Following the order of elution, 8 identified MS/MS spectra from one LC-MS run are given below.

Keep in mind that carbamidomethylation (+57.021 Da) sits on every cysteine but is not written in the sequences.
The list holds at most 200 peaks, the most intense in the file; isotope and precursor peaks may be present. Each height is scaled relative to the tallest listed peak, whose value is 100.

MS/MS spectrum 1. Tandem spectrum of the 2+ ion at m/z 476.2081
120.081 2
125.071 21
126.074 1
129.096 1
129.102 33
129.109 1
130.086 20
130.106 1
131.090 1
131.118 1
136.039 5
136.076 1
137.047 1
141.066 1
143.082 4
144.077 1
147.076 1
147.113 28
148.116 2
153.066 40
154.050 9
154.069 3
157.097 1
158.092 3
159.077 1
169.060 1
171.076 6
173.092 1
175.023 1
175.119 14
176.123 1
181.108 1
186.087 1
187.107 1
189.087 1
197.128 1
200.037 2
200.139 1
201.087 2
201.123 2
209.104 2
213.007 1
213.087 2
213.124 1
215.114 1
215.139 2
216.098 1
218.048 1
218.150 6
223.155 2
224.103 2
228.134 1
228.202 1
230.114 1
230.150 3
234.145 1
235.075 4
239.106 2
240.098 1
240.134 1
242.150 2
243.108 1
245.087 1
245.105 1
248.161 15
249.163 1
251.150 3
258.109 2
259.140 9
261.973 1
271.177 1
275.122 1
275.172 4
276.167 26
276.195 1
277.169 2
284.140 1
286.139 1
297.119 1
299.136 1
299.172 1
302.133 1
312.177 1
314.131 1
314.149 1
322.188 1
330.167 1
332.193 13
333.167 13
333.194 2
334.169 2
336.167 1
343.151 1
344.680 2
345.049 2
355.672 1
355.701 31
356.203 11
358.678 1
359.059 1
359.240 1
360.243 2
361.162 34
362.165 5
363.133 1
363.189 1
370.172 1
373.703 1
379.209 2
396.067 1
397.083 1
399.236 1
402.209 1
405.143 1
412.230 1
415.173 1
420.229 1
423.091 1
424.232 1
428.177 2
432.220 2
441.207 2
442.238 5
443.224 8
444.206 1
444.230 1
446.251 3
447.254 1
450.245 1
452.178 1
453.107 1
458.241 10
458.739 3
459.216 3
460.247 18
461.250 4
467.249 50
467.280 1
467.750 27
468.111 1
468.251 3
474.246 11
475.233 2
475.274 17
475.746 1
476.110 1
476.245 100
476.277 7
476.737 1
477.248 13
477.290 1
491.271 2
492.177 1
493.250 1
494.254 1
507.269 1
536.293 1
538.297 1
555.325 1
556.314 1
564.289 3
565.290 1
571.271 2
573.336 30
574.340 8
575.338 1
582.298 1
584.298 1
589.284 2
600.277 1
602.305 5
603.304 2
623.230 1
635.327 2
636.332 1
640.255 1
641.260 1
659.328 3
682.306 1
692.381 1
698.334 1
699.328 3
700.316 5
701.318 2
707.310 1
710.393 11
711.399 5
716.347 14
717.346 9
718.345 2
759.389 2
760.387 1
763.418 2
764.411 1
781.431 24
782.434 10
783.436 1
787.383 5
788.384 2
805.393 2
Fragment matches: 147.11 = y1 +K, 248.16 = y2 +T, 363.19 = y3 +D, 589.28 = y5 +EP, 235.08 = b2 +SM[+15.9949], 363.13 = b3 +Q, 492.18 = b4 +E, 129.10 = y1-H2O, 130.09 = y1-NH3, 230.15 = y2-H2O, 571.27 = y5-H2O, 286.14 = y5-H2O^2, 699.33 = y6-H2O, 700.32 = y6-NH3, 171.08 = b2-CH4SO, 299.14 = b3-CH4SO, 428.18 = b4-CH4SO, 640.26 = b6-CH4SO, 444.21 = p-CH4SO^2, 130.11 = y1-H2O 13C, 131.09 = y1-NH3 13C, 148.12 = y1 13C, 249.16 = y2 13C, 641.26 = b6-CH4SO 13C, 701.32 = y6-NH3 13C
Peptide: SM[+15.9949]QEPDTK (confident, 99%)
Specificity: one end was not made by the enzyme

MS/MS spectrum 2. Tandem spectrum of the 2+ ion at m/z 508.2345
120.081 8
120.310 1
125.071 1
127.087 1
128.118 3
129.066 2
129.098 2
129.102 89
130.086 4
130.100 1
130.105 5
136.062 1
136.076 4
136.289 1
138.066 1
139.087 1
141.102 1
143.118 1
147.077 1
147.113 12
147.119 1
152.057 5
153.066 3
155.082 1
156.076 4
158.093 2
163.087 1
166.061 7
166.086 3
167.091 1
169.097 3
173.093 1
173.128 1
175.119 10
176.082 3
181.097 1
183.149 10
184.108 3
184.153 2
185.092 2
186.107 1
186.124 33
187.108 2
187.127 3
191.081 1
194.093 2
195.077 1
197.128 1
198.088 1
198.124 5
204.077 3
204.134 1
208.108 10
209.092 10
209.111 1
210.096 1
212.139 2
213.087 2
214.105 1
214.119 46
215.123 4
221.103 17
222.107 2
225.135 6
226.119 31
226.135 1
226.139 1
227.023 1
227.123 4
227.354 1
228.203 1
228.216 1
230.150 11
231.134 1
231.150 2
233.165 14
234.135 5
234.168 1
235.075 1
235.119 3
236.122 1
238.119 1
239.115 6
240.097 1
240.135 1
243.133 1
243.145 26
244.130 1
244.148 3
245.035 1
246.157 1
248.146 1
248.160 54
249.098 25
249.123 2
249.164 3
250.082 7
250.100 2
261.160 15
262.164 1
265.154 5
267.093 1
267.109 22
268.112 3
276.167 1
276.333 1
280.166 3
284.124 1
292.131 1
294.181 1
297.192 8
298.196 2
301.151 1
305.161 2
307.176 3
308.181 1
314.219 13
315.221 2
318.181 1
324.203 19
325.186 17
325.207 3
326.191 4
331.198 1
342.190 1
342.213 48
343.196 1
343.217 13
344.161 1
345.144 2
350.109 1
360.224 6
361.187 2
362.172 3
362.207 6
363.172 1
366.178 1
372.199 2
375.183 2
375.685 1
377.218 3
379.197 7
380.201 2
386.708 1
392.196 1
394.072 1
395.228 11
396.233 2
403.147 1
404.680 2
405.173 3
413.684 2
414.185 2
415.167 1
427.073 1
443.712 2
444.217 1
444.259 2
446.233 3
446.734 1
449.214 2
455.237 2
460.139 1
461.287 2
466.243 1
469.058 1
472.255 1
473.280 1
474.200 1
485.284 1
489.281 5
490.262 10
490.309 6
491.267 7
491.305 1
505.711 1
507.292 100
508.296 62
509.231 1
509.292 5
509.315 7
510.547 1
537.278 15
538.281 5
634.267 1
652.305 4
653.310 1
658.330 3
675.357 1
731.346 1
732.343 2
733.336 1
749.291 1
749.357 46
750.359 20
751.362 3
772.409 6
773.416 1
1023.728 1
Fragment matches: 175.12 = y1 +R, 276.17 = y2 +T, 466.24 = y3 +W[+3.9949], 537.28 = y4 +A, 652.31 = y5 +D, 749.36 = y6 +P, 375.18 = y6^2, 443.71 = y7^2 +H, 267.11 = b2 +EH, 240.10 = b4^2 +PD, 158.09 = y1-NH3, 449.21 = y3-NH3, 731.35 = y6-H2O, 366.18 = y6-H2O^2, 249.10 = b2-H2O, 239.12 = a2, 268.11 = b2 13C, 375.69 = y6^2 13C, 444.22 = y7^2 13C, 538.28 = y4 13C, 653.31 = y5 13C, 750.36 = y6 13C, 751.36 = y6 13C2
Peptide: EHPDAW[+3.9949]TR (fairly confident, 90%)

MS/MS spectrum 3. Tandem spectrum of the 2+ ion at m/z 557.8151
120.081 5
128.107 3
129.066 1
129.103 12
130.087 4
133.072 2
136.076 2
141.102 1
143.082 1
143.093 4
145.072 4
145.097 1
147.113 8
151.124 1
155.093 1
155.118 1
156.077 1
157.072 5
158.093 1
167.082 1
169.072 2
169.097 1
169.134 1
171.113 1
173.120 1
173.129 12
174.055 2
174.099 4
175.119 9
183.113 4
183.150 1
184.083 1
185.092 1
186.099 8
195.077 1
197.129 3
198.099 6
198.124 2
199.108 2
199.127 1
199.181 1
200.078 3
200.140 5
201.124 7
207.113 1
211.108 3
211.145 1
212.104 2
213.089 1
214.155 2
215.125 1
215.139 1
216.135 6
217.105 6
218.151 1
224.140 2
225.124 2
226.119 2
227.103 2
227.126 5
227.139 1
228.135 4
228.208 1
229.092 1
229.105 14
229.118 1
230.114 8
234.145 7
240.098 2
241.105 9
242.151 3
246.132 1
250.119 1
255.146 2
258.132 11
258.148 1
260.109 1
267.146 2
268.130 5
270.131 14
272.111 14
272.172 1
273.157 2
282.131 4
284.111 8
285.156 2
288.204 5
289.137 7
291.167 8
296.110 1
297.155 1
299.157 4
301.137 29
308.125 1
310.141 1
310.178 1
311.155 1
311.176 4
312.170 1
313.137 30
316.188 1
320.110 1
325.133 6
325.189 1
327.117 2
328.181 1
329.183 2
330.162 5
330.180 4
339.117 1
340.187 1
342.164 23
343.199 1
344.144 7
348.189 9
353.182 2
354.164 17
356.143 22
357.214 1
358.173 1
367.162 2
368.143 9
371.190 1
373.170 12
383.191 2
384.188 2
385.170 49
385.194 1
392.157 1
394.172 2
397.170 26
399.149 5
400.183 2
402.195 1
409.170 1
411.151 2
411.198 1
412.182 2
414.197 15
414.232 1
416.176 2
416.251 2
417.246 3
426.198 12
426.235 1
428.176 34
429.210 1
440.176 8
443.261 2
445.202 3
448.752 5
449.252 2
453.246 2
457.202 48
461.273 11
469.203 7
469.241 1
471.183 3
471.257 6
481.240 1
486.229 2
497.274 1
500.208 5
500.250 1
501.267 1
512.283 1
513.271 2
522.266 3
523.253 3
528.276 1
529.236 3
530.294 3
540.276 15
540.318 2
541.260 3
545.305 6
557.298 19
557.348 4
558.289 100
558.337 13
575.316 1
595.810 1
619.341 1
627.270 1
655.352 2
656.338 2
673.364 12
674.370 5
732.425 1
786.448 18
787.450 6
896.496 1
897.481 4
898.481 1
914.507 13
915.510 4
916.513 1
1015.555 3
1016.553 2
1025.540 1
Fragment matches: 175.12 = y1 +R, 288.20 = y2 +L, 417.25 = y3 +E, 545.31 = y4 +Q, 273.16 = y4^2, 673.36 = y5 +Q, 786.45 = y6 +L, 914.51 = y7 +Q, 1015.56 = y8 +T, 201.12 = b2 +VT, 329.18 = b3 +Q, 158.09 = y1-NH3, 528.28 = y4-NH3, 655.35 = y5-H2O, 656.34 = y5-NH3, 328.18 = y5-H2O^2, 896.50 = y7-H2O, 897.48 = y7-NH3, 448.75 = y7-H2O^2, 183.11 = b2-H2O, 173.13 = a2, 449.25 = y7-H2O^2 13C, 674.37 = y5 13C, 787.45 = y6 13C, 898.48 = y7-NH3 13C, 915.51 = y7 13C, 916.51 = y7 13C2, 1016.55 = y8 13C
Peptide: VTQLQQELR (fairly confident, 90%)
Specificity: one end was not made by the enzyme

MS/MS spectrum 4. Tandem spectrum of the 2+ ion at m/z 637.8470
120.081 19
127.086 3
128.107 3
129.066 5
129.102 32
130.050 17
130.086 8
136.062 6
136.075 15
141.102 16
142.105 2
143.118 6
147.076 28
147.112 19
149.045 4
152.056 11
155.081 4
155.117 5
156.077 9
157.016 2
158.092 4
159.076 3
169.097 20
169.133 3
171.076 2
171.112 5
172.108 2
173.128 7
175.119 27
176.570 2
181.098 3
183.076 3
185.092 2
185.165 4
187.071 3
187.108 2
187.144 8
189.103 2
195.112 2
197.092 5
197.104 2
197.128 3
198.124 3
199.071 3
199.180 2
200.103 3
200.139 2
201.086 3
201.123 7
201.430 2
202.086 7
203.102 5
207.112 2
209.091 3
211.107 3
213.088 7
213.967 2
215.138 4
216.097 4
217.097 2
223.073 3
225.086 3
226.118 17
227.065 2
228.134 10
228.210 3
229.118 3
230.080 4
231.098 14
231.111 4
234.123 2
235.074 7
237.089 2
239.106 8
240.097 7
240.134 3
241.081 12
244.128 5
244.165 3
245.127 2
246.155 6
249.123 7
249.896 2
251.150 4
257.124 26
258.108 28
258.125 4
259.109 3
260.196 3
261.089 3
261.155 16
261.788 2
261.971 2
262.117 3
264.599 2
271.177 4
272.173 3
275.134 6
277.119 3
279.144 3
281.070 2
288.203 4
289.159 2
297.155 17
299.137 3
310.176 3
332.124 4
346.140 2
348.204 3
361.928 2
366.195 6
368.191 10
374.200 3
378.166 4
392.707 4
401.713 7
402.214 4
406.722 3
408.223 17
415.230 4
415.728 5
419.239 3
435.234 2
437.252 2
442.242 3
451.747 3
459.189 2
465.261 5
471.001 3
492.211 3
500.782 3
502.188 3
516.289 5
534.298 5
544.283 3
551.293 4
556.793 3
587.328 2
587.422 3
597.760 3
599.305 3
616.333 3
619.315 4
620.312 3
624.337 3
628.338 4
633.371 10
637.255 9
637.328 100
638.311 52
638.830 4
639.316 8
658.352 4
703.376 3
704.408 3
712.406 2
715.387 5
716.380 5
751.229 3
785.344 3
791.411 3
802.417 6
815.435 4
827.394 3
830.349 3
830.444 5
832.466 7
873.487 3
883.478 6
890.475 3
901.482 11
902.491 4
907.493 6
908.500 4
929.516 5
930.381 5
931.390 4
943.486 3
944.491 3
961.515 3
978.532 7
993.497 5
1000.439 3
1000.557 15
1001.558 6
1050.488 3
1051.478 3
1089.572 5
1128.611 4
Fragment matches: 147.08 = y1 +Q, 275.13 = y2 +Q, 374.20 = y3 +V, 907.49 = y8, 978.53 = y9 +A, 169.10 = b2 +AP, 297.16 = b3 +Q, 368.19 = b4 +A, 715.39 = b7 +PLH, 802.42 = b8 +S, 401.71 = b8^2, 901.48 = b9 +V, 1000.56 = b10 +V, 500.78 = b10^2, 1128.61 = b11 +Q, 129.07 = y1-H2O, 130.05 = y1-NH3, 257.12 = y2-H2O, 258.11 = y2-NH3, 890.48 = y8-NH3, 961.52 = y9-NH3, 1089.57 = y10-NH3, 279.14 = b3-H2O, 392.71 = b8-H2O^2, 883.48 = b9-H2O, 442.24 = b9-H2O^2, 141.10 = a2, 873.49 = a9, 348.20 = internal PLH, 419.24 = internal APLH, 435.23 = internal PLHS, 437.25 = internal LHSV, 534.30 = internal PLHSV, 633.37 = internal PLHSVV, 142.11 = a2 13C, 258.13 = y2-H2O 13C, 259.11 = y2-NH3 13C, 402.21 = b8^2 13C, 902.49 = b9 13C, 908.50 = y8 13C, 1001.56 = b10 13C
Peptide: APQAPLHSVVQQ (confident, 99%)
Specificity: one end was not made by the enzyme

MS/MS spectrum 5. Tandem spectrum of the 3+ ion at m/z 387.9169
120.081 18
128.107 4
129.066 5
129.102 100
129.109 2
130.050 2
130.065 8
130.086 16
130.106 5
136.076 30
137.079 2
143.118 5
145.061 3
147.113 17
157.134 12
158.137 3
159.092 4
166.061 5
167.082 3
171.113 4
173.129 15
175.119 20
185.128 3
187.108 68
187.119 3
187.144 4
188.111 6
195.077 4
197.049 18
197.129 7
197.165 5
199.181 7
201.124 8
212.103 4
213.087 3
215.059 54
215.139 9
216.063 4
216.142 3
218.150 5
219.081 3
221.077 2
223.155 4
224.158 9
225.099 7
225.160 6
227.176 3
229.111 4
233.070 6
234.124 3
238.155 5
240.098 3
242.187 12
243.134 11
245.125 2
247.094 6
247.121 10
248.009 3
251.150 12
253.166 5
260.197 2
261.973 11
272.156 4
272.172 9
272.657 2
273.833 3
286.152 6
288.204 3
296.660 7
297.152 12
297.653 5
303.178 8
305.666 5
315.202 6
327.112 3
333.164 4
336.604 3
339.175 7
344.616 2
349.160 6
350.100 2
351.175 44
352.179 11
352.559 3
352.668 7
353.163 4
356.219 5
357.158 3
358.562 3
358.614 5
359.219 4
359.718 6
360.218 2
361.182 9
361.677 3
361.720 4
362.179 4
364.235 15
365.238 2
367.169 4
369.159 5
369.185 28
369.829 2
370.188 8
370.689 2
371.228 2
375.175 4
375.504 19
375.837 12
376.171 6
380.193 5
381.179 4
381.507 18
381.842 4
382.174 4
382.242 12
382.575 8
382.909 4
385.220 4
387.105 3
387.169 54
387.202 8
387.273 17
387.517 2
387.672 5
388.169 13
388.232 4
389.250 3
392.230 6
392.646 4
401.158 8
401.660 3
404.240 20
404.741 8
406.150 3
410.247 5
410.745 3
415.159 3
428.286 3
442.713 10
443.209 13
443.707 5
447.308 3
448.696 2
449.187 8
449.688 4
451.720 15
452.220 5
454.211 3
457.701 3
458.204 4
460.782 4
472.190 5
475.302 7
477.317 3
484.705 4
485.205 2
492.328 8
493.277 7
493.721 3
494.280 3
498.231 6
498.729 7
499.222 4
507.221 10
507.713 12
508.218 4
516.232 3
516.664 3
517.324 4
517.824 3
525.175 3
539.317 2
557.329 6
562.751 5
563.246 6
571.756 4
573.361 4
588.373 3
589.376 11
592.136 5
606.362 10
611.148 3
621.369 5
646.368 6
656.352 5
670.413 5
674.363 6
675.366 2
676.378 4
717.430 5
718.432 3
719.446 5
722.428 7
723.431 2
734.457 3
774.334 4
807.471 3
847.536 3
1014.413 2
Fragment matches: 187.11 = y2 +PA, 315.20 = y3 +K, 428.29 = y4 +I, 557.33 = y5 +E, 670.41 = y6 +L, 807.47 = y7 +H, 404.24 = y7^2, 460.78 = y8^2 +I, 517.32 = y9^2 +L, 242.19 = b2 +KL, 492.33 = b4 +IH, 734.46 = b6 +LE, 847.54 = b7 +I, 539.32 = y5-H2O, 475.30 = b4-NH3, 238.16 = b4-NH3^2, 717.43 = b6-NH3, 359.22 = b6-NH3^2, 382.24 = p-NH3^3, 188.11 = y2 13C, 382.58 = p-NH3^3 13C, 382.91 = p-NH3^3 13C2, 404.74 = y7^2 13C, 517.82 = y9^2 13C, 718.43 = b6-NH3 13C
Peptide: KLIHLEIKPA (fairly confident, 85%)
Specificity: one end was not made by the enzyme

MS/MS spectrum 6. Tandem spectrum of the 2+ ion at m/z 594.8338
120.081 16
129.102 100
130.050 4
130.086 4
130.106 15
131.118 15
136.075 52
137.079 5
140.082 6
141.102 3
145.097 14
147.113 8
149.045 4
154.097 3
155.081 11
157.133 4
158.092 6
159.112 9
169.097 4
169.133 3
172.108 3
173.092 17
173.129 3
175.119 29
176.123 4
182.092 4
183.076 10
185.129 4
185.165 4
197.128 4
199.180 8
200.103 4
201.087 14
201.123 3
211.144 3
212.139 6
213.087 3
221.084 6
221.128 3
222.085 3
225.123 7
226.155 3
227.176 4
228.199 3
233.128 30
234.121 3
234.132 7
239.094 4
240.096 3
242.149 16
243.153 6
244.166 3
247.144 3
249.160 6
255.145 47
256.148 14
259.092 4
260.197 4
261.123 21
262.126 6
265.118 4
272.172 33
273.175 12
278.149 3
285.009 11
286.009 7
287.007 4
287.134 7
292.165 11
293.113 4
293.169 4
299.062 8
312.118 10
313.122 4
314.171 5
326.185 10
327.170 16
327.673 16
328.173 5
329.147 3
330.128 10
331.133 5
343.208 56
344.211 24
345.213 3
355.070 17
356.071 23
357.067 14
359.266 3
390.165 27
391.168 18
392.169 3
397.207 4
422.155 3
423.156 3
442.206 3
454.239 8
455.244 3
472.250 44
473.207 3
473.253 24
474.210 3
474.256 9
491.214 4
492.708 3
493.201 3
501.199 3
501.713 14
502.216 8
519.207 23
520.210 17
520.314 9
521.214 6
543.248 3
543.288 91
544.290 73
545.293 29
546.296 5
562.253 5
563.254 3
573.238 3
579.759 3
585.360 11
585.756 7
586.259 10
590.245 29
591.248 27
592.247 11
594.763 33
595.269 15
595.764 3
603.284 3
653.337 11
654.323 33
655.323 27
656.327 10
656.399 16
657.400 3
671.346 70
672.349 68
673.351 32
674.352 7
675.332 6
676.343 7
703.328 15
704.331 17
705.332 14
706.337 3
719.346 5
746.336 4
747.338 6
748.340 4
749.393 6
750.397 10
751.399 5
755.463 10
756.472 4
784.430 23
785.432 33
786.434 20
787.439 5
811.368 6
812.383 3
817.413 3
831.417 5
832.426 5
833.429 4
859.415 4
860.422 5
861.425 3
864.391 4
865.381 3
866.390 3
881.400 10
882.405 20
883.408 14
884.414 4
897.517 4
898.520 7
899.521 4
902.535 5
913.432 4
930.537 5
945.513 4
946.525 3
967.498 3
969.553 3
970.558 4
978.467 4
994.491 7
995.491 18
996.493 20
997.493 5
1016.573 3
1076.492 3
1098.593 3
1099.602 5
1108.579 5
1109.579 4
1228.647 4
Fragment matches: 147.11 = y1 +K, 260.20 = y2 +L, 359.27 = y3 +V, 585.36 = y5 +PE, 656.40 = y6 +A, 755.46 = y7 +V, 902.54 = y8 +F, 1016.57 = y9 +N, 173.09 = b2 +TA, 287.13 = b3 +N, 129.10 = y1-H2O, 130.09 = y1-NH3, 155.08 = b2-H2O, 145.10 = a2, 120.08 = imm. F, 130.11 = y1-H2O 13C, 657.40 = y6 13C, 756.47 = y7 13C
Peptide: TANFVAPEVLK (fairly confident, 90%)
Specificity: one end was not made by the enzyme

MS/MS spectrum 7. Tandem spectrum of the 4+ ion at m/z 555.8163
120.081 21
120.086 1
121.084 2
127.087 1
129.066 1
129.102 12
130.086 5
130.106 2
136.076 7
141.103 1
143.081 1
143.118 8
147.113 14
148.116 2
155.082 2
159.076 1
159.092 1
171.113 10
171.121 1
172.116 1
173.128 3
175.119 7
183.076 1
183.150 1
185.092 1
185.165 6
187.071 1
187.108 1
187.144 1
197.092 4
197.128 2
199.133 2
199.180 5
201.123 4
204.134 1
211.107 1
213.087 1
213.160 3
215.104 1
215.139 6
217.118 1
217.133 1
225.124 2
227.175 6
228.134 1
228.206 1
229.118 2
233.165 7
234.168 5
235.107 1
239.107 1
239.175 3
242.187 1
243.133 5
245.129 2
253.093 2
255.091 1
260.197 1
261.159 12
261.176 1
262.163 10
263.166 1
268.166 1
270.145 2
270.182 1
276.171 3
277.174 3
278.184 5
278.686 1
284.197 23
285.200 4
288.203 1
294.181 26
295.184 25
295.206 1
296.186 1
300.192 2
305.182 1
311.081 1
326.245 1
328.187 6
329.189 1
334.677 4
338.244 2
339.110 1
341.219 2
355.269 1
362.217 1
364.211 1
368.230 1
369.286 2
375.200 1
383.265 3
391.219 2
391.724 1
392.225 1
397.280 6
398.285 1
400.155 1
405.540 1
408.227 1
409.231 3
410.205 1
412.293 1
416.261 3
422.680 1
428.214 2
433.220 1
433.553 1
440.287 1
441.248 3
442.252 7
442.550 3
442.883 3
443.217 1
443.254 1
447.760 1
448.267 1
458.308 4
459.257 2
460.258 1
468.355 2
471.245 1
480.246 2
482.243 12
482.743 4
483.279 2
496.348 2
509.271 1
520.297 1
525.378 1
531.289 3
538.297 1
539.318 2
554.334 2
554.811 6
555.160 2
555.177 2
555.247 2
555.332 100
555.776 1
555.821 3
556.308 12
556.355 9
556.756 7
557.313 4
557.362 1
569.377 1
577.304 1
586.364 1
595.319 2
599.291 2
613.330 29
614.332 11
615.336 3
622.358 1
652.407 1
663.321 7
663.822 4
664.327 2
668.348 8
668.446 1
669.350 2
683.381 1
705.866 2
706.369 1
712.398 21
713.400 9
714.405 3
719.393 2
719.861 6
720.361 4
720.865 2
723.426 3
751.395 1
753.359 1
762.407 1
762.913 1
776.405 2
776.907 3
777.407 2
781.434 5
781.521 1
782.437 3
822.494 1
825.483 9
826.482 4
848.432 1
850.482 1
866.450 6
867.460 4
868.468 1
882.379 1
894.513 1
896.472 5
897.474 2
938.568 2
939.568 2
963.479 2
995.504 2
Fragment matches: 175.12 = y1 +R, 288.20 = y2 +L, 458.31 = y4 +GL, 278.18 = y5^2 +P, 668.45 = y6 +L, 143.08 = b2 +AA, 599.29 = b10^2, 663.32 = b11^2 +Q, 442.55 = b11^3, 719.86 = b12^2 +L, 480.25 = b12^3, 776.41 = b13^2 +L, 278.69 = y5^2 13C, 442.88 = b11^3 13C, 443.22 = b11^3 13C2, 663.82 = b11^2 13C, 664.33 = b11^2 13C2, 720.36 = b12^2 13C, 720.87 = b12^2 13C2, 776.91 = b13^2 13C, 777.41 = b13^2 13C2
Peptide: AAQLHHQHHHQLLLPGLLR as its M+1 isotope (fairly confident, 90%)

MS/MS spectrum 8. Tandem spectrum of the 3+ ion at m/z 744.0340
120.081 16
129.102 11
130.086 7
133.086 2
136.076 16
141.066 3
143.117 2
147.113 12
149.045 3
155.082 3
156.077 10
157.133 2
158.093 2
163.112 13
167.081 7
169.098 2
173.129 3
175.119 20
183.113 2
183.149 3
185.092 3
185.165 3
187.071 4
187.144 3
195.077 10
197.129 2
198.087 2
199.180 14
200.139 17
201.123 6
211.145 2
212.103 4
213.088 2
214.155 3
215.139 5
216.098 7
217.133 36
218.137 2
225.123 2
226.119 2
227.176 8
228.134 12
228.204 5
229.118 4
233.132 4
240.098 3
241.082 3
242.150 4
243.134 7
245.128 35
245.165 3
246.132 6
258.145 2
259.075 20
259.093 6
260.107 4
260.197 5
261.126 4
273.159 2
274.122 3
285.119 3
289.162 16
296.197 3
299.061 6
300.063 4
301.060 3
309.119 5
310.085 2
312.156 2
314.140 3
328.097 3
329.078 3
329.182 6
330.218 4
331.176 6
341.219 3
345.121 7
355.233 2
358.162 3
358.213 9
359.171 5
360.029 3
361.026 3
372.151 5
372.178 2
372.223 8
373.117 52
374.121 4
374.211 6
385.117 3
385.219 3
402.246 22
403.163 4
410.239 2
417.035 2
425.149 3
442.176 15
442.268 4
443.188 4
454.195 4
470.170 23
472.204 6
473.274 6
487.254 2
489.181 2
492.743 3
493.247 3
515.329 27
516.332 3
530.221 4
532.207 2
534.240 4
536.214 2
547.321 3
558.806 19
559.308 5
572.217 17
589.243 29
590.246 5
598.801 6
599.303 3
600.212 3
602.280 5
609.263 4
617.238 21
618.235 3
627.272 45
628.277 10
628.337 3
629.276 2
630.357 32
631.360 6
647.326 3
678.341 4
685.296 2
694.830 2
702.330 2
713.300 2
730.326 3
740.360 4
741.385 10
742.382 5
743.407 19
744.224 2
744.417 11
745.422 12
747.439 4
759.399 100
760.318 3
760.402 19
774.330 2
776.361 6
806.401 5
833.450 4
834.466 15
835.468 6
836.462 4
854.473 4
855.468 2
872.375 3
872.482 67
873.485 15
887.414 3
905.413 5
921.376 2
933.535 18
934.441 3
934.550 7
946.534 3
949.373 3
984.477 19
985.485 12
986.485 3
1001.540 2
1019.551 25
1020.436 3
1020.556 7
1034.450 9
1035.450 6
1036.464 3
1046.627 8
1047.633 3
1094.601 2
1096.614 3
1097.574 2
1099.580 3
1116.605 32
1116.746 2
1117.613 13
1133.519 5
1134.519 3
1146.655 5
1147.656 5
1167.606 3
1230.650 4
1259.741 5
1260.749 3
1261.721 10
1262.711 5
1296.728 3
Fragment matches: 156.08 = y1 +H, 285.12 = y2 +E, 372.15 = y3 +S, 443.19 = y4 +A, 530.22 = y5 +S, 627.27 = y6 +P, 314.14 = y6^2, 740.36 = y7 +I, 984.48 = y9 +PF, 492.74 = y9^2, 261.13 = b2 +M[+15.9949]I, 374.21 = b3 +I, 534.24 = b4 +C, 647.33 = b5 +L, 776.36 = b6 +E, 905.41 = b7 +E, 1034.45 = b8 +E, 1133.52 = b9 +V, 609.26 = y6-H2O, 197.13 = b2-CH4SO, 233.13 = a2, 120.08 = imm. F, 493.25 = y9^2 13C, 628.28 = y6 13C, 629.28 = y6 13C2, 985.49 = y9 13C, 986.49 = y9 13C2, 1035.45 = b8 13C, 1134.52 = b9 13C
Peptide: M[+15.9949]IICLEEEVLPFIPSASEH (fairly confident, 90%)
Specificity: one end was not made by the enzyme

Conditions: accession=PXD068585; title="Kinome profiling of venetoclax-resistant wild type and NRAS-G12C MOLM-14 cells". Taxonomy: Homo sapiens. The study asks how acute myeloid leukemia cells become resistant to venetoclax and gilteritinib, with RAS pathway stimulation as the suspected cause. Kinome profiling by multiplexed kinase inhibitor bead enrichment compared MOLM-14 cells with wild type or G12C-mutant NRAS, either treatment-naive or venetoclax resistant. The sample: strain: MOLM-14; material: cells; genotype: NRAS G12C; extract: multiplexed kinase inhibitor bead enrichment. Digestion: trypsin. These are HCD spectra acquired on Q Exactive HF.